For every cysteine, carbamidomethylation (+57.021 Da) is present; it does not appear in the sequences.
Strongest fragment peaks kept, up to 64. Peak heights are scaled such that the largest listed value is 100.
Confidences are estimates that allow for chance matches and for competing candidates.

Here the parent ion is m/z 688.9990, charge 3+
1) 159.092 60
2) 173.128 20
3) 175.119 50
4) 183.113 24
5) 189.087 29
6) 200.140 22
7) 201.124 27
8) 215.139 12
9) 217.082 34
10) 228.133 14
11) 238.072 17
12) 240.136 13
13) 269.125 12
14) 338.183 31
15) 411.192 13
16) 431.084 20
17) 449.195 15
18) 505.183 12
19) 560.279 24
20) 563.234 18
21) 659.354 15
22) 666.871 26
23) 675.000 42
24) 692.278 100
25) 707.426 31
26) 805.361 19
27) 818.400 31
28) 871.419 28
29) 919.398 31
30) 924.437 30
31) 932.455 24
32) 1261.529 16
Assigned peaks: y(1) +R = 175.119, y(3) +NC = 449.195, y(4) +N = 563.234, y(5) +E = 692.278, y(6) +I = 805.361, y(7) +N = 919.398, b(9) = 818.400, b(11) +GG = 932.455, internal GIG = 228.133
Match: IGVSM(ox)GSGIGGLTNIENNCR - fairly high
PTMs: oxidation on M5 | Monoisotopic mass: 2063.9728 Da | Explained intensity: 35% | Bond coverage: 8 of 19 | Observed mass: 2063.975 Da

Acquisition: This one is from Pseudomonas aeruginosa BWHPSA046. Experimental condition: strain: PAO1; material: total cell lysate; extract: streptavidin enrichment of desthiobiotin-clicked proteins. Proteins were cut into peptides with trypsin. Source instrument: Q Exactive Plus. The software merged each recognised isotope cluster into one peak at charge 1.